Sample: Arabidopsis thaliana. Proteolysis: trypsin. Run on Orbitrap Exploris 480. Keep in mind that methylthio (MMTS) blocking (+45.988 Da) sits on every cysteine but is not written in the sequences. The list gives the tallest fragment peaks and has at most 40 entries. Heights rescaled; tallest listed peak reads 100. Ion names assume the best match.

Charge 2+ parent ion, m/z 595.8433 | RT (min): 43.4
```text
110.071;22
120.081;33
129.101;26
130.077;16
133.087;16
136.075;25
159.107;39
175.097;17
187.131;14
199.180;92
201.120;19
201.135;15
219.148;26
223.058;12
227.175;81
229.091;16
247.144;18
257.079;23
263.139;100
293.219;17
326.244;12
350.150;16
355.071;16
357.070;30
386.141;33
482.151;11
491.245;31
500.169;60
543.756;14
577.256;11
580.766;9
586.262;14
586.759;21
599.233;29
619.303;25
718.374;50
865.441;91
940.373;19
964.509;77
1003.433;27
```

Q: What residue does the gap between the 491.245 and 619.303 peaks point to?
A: The gap is 128.058, which matches glutamine (Q), residue mass 128.059.

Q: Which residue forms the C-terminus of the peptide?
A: Lysine [K].

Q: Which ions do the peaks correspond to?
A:
491.245: y(4)
619.303: y(5) +Q
718.374: y(6) +V
865.441: y(7) +F
964.509: y(8) +V
227.175: b(2) +IL
326.244: b(3) +V
129.101: y(1)-H2O
199.180: a(2)
219.148: int(VF-CO)
247.144: int(VF)
120.081: imm F

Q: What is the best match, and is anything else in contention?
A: ILVFVQSQEK - confident, 99%

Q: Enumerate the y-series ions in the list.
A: y4, y5, y6, y7 and y8.